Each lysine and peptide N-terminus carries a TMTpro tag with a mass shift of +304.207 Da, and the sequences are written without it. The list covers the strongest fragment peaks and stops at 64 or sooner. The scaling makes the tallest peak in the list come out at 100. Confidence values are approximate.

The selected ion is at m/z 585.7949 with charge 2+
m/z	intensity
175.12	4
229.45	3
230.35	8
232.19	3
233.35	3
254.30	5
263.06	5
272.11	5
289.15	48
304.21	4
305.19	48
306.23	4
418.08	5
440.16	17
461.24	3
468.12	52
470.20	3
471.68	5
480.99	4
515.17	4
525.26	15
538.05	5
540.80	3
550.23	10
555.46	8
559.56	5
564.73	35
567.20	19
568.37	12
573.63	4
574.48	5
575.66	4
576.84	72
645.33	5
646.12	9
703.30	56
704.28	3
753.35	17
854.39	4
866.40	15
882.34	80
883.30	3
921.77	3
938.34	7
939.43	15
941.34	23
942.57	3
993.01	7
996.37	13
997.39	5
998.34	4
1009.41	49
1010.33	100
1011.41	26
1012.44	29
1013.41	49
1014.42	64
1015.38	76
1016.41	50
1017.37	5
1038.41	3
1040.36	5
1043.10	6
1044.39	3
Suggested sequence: YGGGNEGGR - firm
Calculated mass: 1169.5750 Da | Error: +0.2 ppm | Matched intensity: 37% | Backbone bonds with an ion: 6 of 8 | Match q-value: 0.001 | Protein: Heterogeneous nuclear ribonucleoprotein L (Hnrnpl, Q8R081) | Protein positions: 48-56 | Precursor neutral mass: 1169.575 Da | Order taken from the database: G3-N5
Labelled peaks: 882.34: b6; 576.84: p-H2O++; 703.30: y8; 468.12: b1; 289.15: y3; 753.35: b5; 440.16: a1; 525.26: b2; 939.43: b7; 996.37: b8; 646.12: y7; 418.08: y4; 272.11: y3-NH3; 997.39: b8 M+1; 854.39: a6; 175.12: y1; 515.17: y5-NH3; 232.19: y2; 704.28: y8 M+1; 883.30: b6 M+1

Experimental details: Sample: Mus musculus. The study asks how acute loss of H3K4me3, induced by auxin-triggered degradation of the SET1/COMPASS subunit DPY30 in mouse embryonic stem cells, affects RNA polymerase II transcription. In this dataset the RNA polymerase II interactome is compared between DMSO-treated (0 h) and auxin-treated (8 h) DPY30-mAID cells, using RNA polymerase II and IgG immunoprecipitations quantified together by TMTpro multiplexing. The sample: strain: E14 embryonic stem cells, DPY30-mAID; material: cells; extract: immunoprecipitate; mixed conditions: vehicle (DMSO) 0 h and auxin 8 h; anti-RNA polymerase II and IgG control pull-downs. The protease used was trypsin. The mass spectrometer used was Orbitrap Fusion Lumos, with CID as the fragmentation method. MS2 resolution: low (0.5 m/z tolerance).